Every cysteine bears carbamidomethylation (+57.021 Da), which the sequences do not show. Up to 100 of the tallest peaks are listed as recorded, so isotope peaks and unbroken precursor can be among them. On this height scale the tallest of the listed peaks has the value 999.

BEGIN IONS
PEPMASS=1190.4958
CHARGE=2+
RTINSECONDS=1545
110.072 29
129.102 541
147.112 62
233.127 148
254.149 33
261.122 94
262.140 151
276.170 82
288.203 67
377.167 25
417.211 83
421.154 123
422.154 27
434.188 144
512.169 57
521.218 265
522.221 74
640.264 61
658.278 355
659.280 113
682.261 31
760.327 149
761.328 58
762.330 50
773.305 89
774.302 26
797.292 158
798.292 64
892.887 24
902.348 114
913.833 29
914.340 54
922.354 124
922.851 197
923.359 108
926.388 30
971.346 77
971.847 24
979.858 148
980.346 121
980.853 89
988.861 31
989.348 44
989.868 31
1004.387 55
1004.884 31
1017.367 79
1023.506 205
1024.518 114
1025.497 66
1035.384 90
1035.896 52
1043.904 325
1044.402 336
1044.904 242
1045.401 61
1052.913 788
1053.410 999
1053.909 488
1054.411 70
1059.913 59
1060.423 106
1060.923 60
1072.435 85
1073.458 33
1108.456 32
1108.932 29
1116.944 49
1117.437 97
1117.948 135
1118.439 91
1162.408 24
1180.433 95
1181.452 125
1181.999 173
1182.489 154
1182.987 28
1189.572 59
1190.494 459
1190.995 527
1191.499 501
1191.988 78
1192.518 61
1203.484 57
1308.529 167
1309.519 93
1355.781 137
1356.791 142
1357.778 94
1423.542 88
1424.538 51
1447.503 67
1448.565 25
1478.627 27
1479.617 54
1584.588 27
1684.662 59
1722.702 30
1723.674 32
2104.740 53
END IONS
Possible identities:
1) FKPYCNFDKYDEDHSGDDK (99%)
Modifications: only the fixed ones; Calculated mass: 2378.9750 Da; Error: +0.9 ppm; Intensity explained: 75%; Bond coverage: 17 of 18; Protein: E3 ubiquitin-protein ligase UBR4 (UBR4, Q5T4S7); Precursor neutral mass: 2378.977 Da
Peak assignments: 110.072 imm H, 129.102 y1-H2O, 147.112 y1, 233.127 int. PY-CO, 261.122 int. PY, 262.140 y2, 276.170 b2, 377.167 y3, 421.154 int. PYC, 422.154 int. PYC iso1, 434.188 y4, 521.218 y5, 522.221 int. DKYD, 640.264 y6-H2O, 658.278 y6, 659.280 y6 iso1, 682.261 int. PYCNF, 773.305 y7, 774.302 y7 iso1, 797.292 int. PYCNFD, 798.292 int. PYCNFD iso1, 902.348 y8, 913.833 y15-H2O^2+, 914.340 y15-NH3^2+, 922.851 y15^2+, 923.359 y15^2+ iso1, 1004.387 y16^2+, 1004.884 y16^2+ iso1, 1017.367 y9, 1043.904 y17-H2O^2+, 1044.402 y17-H2O^2+ iso1, 1044.904 y17-H2O^2+ iso2, 1045.401 y17-H2O^2+ iso3, 1052.913 y17^2+, 1053.410 y17^2+ iso1, 1053.909 y17^2+ iso2, 1054.411 y17^2+ iso3, 1059.913 b17^2+, 1060.423 b17^2+ iso1, 1060.923 b17^2+ iso2, 1072.435 b8, 1108.456 y18-NH3^2+, 1108.932 b18-NH3^2+, 1116.944 y18^2+, 1117.437 b18^2+, 1117.948 b18^2+ iso1, 1162.408 y10-H2O, 1180.433 y10, 1181.999 prec-NH3^2+, 1190.494 prec^2+, 1190.995 prec^2+ iso1, 1191.499 prec^2+ iso2, 1308.529 y11, 1423.542 y12, 1424.538 y12 iso1, 1478.627 b11, 1684.662 y14, 1722.702 b13

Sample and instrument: The sample was obtained from Homo sapiens. Recorded for this sample: run type: fraction series; strain: MHCC97H; material: cells; health: hepatocellular carcinoma; method: Q Exactive, data-dependent LC-MS/MS. Peptide fragmentation: HCD.